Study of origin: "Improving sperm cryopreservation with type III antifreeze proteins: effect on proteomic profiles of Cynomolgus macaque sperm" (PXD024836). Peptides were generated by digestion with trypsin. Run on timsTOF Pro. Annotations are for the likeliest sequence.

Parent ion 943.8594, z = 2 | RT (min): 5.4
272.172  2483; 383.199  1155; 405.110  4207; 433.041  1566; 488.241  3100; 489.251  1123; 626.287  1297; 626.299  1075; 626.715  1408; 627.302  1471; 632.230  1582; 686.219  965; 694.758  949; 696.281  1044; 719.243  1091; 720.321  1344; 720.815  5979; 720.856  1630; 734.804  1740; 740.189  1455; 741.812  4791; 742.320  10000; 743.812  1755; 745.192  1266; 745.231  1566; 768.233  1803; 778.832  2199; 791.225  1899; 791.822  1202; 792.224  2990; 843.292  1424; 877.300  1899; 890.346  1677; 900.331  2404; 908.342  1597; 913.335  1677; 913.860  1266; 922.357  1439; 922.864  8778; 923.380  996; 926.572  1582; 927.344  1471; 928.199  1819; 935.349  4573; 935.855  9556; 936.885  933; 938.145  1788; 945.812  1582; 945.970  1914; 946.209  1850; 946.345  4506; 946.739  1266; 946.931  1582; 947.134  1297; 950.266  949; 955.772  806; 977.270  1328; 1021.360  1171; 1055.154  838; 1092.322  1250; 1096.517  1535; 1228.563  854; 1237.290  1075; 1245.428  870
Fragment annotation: nothing assigned
Interpretation: unassigned
Neutral mass: 1885.704 Da